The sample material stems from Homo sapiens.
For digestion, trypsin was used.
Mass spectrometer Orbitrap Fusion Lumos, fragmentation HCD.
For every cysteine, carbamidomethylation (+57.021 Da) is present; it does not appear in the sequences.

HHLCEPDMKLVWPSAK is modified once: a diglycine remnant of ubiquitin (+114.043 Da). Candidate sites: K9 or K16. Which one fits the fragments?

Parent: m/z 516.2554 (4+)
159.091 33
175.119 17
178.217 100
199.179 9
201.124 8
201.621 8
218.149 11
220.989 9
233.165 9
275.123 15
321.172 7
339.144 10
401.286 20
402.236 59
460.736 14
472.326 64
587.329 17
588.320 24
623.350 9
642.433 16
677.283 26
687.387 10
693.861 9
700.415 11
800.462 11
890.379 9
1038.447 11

The ions y2 at 218.149, y4 at 402.236 and y5 at 588.320 fit K9 and not K16. The modification is assigned to K9: HHLCEPDMK[GG]LVWPSAK.

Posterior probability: 99%
Peaks accounted for: 159.091 [imm. W]; 201.124 [y2-NH3]; 201.621 [y4 2+]; 218.149 [y2]; 275.123 [b2]; 339.144 [b5 2+]; 402.236 [y4]; 587.329 [y9 2+]; 588.320 [y5]; 677.283 [b5]; 687.387 [y6]; 800.462 [y7]